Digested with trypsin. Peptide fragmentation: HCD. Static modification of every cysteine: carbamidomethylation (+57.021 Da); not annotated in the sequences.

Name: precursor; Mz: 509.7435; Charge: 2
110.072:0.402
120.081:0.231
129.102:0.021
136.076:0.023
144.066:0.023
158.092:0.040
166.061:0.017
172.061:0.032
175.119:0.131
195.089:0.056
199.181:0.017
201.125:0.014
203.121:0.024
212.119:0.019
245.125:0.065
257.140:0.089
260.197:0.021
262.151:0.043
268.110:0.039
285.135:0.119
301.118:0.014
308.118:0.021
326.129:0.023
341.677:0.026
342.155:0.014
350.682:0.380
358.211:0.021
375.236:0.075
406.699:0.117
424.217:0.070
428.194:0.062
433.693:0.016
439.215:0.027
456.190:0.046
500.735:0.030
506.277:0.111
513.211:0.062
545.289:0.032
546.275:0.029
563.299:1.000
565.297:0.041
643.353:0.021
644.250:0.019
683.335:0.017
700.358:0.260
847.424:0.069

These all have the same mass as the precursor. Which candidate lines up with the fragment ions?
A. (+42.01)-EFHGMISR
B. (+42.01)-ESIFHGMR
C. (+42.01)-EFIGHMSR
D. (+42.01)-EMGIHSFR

Candidate A. Series b and y, matched ions: 13 for A, 4 for B, 7 for C and 5 for D.

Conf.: confident
Peak identities: 175.119 y1 +R, 262.151 y2 +S, 375.236 y3 +I, 506.277 y4 +M, 563.299 y5 +G, 700.358 y6 +H, 350.682 y6^2+, 847.424 y7 +F, 424.217 y7^2+, 172.061 b1 +(+42.01)-E, 456.190 b3 +FH, 513.211 b4 +G, 644.250 b5 +M, 158.092 y1-17, 245.125 y2-17, 358.211 y3-17, 545.289 y5-18, 546.275 y5-17, 683.335 y6-17, 341.677 y6-18^2+, 301.118 b2-18, 144.066 a1, 428.194 a3, 500.735 prec-18^2+, 195.089 int. HG, 201.125 int. IS, 257.140 int. FH-28, 285.135 int. FH, 326.129 int. HGM, 342.155 int. FHG, 439.215 int. HGMI, 110.072 Imm-H, 120.081 Imm-F